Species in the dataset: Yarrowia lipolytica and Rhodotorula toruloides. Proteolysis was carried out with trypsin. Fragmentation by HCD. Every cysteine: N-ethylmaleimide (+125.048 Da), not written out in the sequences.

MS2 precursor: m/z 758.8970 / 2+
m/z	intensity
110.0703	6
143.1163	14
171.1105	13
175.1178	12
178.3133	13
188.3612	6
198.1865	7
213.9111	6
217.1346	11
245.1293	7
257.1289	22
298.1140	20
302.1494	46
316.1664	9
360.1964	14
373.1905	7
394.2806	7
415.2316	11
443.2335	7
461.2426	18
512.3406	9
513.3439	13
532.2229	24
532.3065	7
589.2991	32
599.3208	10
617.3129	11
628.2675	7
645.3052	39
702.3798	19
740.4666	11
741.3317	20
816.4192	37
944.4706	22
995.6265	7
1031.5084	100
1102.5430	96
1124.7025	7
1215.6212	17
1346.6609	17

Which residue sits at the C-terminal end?
Arginine, symbol R.

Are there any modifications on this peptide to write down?
No.

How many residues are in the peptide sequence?
A total of 14 residues.

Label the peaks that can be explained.
y1 +R (175.1178), y3 +GQ (360.1964), y4 +T (461.2426), y5 +Q (589.2991), y6 +I (702.3798), y7 +N (816.4192), y8 +Q (944.4706), y9 +S (1031.5084), y10 +A (1102.5430), y11 +L (1215.6212), y12 +M (1346.6609), b2 +AV (171.1105), b3 +M (302.1494), b4 +L (415.2316), y4-H2O (443.2335), y11-H2O++ (599.3208), a2 (143.1163), int. ML-CO (217.1346), int. ML (245.1293), int. MLA (316.1664)

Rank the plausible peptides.
AVMLASQNIQTGQR, high, 99%

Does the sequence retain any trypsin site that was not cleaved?
None present.

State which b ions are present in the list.
b2, b3 and b4.